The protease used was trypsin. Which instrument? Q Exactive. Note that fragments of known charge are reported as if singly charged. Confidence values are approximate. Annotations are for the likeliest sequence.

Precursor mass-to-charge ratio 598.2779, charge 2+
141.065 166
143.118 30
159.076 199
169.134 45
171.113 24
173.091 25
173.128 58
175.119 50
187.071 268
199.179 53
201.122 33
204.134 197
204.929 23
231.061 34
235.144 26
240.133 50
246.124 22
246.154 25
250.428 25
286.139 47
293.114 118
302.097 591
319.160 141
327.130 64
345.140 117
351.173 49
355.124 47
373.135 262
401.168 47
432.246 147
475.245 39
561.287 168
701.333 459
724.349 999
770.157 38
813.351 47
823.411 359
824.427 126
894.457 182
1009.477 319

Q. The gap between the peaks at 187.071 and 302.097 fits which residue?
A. The two peaks differ by 115.026; this matches aspartate (D), residue mass 115.027.

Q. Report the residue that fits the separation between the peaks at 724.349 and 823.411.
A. They sit 99.062 apart, and that matches valine (V) (residue mass 99.068).

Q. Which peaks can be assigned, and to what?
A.
143.118 → int AV-28
159.076 → a2
171.113 → int AV
187.071 → b2
204.134 → y2
231.061 → int DD
286.139 → int DAV
293.114 → int YE
302.097 → b3
319.160 → y3
345.140 → a4
355.124 → b4-18
373.135 → b4
401.168 → int DDAV
432.246 → y4
561.287 → y5
724.349 → y6
823.411 → y7
894.457 → y8
1009.477 → y9

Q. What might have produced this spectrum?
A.
1. ADDAVYELDGK - 99%

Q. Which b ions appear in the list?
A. b2, b3 and b4.